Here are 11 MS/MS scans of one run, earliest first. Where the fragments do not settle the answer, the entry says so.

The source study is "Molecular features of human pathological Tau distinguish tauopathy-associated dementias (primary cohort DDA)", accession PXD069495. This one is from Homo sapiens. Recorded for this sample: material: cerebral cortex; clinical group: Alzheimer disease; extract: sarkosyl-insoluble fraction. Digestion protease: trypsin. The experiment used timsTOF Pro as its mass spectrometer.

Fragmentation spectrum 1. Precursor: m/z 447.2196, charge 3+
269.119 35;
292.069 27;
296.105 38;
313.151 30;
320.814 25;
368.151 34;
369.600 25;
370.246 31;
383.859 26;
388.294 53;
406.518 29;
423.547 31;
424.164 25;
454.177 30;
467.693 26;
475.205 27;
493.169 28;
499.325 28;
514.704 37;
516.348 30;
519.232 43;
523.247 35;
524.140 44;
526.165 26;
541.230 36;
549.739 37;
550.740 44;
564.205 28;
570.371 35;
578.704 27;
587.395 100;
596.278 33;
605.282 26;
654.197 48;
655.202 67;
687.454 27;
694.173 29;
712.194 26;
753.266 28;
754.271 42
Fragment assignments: 388.294 y3 +LKK, 516.348 y4 +Q, 587.395 y5 +A, 549.739 y9 2+, 654.197 b5, 753.266 b6 +V, 499.325 y4-NH3, 541.230 y9-NH3 2+, 370.246 internal QLK
Proposed sequence: LKDDEVAQLKK plus an iron(III) ion in place of three protons (+52.911 Da), site not determined 90%
From protein: L-lactate dehydrogenase B chain (LDHB, P07195); Position in protein: 309-319

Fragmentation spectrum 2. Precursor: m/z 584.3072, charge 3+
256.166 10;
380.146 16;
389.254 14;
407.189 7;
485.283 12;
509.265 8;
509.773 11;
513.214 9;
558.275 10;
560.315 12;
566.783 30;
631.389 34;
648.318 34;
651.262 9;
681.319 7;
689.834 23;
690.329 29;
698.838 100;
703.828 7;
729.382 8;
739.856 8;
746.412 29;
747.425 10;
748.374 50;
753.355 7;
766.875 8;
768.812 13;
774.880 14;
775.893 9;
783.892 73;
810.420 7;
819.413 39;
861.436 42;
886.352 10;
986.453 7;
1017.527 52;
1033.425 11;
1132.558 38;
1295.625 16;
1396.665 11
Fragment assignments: 1295.625 y12, 648.318 y12 2+, 1396.665 y13 +T, 698.838 y13 2+, 748.374 y14 2+ +V, 783.892 y15 2+ +A, 819.413 y16 2+ +A, 256.166 b3 +IAA, 753.355 b15 2+, 689.834 y13-H2O 2+, 690.329 y13-NH3 2+, 739.856 y14-NH3 2+, 774.880 y15-H2O 2+, 810.420 y16-H2O 2+
Proposed sequence: IAAVTRGGVGPFS(+79.97)DPVK 30%

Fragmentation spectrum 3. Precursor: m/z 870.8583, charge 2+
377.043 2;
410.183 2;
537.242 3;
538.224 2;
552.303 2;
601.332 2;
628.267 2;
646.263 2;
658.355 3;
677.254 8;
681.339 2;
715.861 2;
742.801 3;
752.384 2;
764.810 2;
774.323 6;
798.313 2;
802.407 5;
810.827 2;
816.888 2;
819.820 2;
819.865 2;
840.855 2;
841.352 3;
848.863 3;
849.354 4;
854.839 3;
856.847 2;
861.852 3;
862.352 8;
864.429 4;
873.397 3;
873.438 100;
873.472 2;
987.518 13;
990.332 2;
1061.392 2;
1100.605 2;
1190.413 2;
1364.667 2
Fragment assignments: 552.303 y4, 681.339 y5 +E, 752.384 y6 +A, 537.242 b5, 764.810 y13-H2O 2+, 861.852 p-H2O 2+, 862.352 p-NH3 2+
Proposed sequence: GHENVEAAQAEYIEK plus an iron(III) ion in place of three protons (+52.911 Da), site not determined 40%

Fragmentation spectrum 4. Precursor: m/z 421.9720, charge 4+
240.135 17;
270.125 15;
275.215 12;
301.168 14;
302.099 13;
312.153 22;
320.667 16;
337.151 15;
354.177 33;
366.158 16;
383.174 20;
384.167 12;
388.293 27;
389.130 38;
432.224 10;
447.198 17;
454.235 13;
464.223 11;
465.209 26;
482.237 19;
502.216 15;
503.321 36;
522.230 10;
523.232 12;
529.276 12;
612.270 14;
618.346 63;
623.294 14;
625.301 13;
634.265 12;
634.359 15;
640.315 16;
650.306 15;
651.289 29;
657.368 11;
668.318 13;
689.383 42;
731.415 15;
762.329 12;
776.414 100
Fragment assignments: 388.293 y3 +LKK, 503.321 y4 +D, 618.346 y5 +D, 689.383 y6 +A, 776.414 y7 +S, 240.135 b2 +(-18.01)-EK, 354.177 b3 +N, 482.237 b4 +Q, 668.318 b5 +W, 301.168 y5-NH3 2+, 337.151 b3-NH3, 464.223 b4-H2O, 465.209 b4-NH3, 650.306 b5-H2O, 651.289 b5-NH3, 302.099 internal ADD, 389.130 internal SADD
Proposed sequence: (-18.01)-EKNQWQLSADDLKK 65%

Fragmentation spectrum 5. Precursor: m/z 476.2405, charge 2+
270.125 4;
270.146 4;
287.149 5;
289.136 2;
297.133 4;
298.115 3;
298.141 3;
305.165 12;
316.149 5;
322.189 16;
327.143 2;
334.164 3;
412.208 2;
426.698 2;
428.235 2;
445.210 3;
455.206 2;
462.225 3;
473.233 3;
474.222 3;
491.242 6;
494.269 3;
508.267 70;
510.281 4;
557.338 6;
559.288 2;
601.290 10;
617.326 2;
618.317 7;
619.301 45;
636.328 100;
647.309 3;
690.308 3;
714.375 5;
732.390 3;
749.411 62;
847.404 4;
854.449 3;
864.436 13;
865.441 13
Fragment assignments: 322.189 y2 +FR, 508.267 y3 +W, 636.328 y4 +Q, 749.411 y5 +I, 864.436 y6 +D, 316.149 b3 +SDI, 305.165 y2-NH3, 491.242 y3-NH3, 618.317 y4-H2O, 619.301 y4-NH3, 732.390 y5-NH3, 847.404 y6-NH3, 298.141 b3-H2O, 865.441 y6 isotope
Proposed sequence: SDIQWFR 99%
Theoretical neutral mass: 950.4610 Da; Bond coverage: 5 of 6; From protein: Phosphomevalonate kinase (PMVK, Q15126); Position in protein: 113-119

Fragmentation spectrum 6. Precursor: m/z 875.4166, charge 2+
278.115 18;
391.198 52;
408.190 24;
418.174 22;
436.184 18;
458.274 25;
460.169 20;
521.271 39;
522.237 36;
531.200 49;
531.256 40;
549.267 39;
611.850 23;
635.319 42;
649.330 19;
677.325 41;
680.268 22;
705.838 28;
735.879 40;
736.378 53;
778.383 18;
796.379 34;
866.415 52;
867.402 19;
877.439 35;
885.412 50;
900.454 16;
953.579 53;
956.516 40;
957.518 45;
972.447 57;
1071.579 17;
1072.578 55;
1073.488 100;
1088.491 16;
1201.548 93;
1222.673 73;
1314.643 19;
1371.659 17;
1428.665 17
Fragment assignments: 391.198 y3 +S(+27.99)TR, 522.237 y4 +M, 635.319 y5 +L, 885.412 y7 +SY, 972.447 y8 +S, 1073.488 y9 +T, 1201.548 y10 +Q, 1314.643 y11 +L, 1371.659 y12 +G, 1428.665 y13 +G, 796.379 y14 2+ +Y, 436.184 b5, 549.267 b6 +L, 677.325 b7 +Q, 778.383 b8 +T, 867.402 y7-H2O, 705.838 y13-H2O 2+, 418.174 b5-H2O, 531.256 b6-H2O, 408.190 a5, 521.271 a6, 649.330 a7, 866.415 p-H2O 2+, 278.115 internal YGG
Proposed sequence: SAYGGLQTSSYLMS(+27.99)TR 60% / SAYGGLQTSSYLMST(+27.99)R 25%
From protein: Neurofilament light polypeptide (NEFL, P07196); Position in protein: 422-437

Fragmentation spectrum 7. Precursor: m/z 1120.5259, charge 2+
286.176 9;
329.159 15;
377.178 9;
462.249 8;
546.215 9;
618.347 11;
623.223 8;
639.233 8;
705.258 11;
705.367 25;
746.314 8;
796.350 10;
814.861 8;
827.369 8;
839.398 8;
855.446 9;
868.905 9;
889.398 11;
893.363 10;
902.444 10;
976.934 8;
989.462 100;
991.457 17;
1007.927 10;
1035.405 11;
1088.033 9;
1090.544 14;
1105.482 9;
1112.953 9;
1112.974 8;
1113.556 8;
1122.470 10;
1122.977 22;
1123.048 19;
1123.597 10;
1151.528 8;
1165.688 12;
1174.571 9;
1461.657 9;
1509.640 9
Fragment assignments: 705.367 y7, 868.905 y18 2+, 989.462 y21 2+ +PGS, 1151.528 b12
Proposed sequence: YVPGSSGSSN(+0.98)TLPTADPFTGAGR 50%

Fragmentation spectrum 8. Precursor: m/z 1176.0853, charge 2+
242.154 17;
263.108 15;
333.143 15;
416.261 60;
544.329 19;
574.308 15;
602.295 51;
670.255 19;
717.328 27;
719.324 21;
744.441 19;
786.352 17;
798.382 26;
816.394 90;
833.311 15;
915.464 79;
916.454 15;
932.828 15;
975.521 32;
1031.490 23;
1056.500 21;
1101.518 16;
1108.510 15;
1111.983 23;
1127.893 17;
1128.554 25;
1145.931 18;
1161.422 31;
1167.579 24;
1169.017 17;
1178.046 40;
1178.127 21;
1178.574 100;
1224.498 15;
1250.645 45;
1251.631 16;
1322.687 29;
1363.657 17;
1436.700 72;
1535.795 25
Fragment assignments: 416.261 y4, 544.329 y5 +Q, 744.441 y7 +SI, 975.521 y10 +SGS, 1251.631 y12 +FQ(+0.98), 1322.687 y13 +A, 1436.700 y14 +N, 1535.795 y15 +V, 242.154 b2 +IQ, 602.295 b5 +TQM, 717.328 b6 +D, 816.394 b7 +V, 915.464 b8 +V, 798.382 b7-H2O, 574.308 a5, 1167.579 p-NH3 2+
Proposed sequence: IQTQMDVVNAFQ(+0.98)SGSSIQGALR 55% / IQTQMDVVN(+0.98)AFQSGSSIQGALR 10%

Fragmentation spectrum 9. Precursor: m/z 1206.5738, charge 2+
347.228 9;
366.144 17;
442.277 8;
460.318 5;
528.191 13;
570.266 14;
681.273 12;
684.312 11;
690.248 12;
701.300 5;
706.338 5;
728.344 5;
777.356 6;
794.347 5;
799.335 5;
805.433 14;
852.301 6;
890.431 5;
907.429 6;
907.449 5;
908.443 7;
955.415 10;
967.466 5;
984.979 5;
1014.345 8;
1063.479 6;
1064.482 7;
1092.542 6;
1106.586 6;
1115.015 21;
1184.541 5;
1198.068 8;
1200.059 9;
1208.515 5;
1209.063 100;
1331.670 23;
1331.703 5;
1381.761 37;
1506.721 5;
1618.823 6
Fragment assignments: 347.228 y3 +SLK, 460.318 y4 +L, 805.433 y7 +SEE, 1331.670 y13, 1618.823 y15 +LC(+71.04), 967.466 y18 2+ +N(+0.98)SL, 681.273 b6, 794.347 b7 +L, 907.449 b8 +L, 890.431 b8-NH3, 1063.479 b9-H2O, 1064.482 b9-NH3, 1198.068 p-NH3 2+
Proposed sequence: ETTFN(+0.98)SLLC(+71.04)PSGGEVSEELSLK 85%
Theoretical neutral mass: 2411.1414 Da; Bond coverage: 8 of 21; From protein: Alpha-2-macroglobulin (A2M, P01023); Position in protein: 913-934

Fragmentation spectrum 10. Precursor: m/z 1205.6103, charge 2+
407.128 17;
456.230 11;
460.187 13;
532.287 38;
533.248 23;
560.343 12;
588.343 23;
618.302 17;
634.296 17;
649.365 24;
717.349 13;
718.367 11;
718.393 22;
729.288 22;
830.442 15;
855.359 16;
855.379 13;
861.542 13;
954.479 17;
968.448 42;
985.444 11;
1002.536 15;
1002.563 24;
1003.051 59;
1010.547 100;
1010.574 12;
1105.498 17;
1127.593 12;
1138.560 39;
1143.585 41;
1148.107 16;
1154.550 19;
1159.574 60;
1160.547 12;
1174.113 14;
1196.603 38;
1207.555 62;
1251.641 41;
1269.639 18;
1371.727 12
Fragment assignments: no assignments
Proposed sequence: unknown

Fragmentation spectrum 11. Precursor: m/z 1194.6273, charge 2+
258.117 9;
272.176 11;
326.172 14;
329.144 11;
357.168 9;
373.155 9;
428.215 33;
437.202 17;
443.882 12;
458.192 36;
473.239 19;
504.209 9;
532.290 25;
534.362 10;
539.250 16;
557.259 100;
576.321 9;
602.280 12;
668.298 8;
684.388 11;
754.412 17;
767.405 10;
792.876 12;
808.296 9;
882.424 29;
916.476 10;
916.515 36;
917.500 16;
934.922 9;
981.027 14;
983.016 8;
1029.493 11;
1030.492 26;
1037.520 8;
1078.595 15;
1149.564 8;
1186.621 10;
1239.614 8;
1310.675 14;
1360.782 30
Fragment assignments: 1078.595 y10, 916.515 y17 2+, 981.027 y18 2+ +E, 329.144 b4, 428.215 b5 +V, 557.259 b6 +E, 767.405 b8 +PI, 882.424 b9 +D, 1029.493 b10 +F, 1239.614 b12 +PI, 1310.675 b13 +A, 539.250 b6-H2O, 326.172 internal VEP, 473.239 internal PIDF
Proposed sequence: ADAAVEPIDFPIAPVYAASMVLK 90%
Theoretical neutral mass: 2387.2447 Da; Bond coverage: 8 of 22; From protein: Acetyl-CoA acetyltransferase, mitochondrial (ACAT1, P24752); Position in protein: 316-338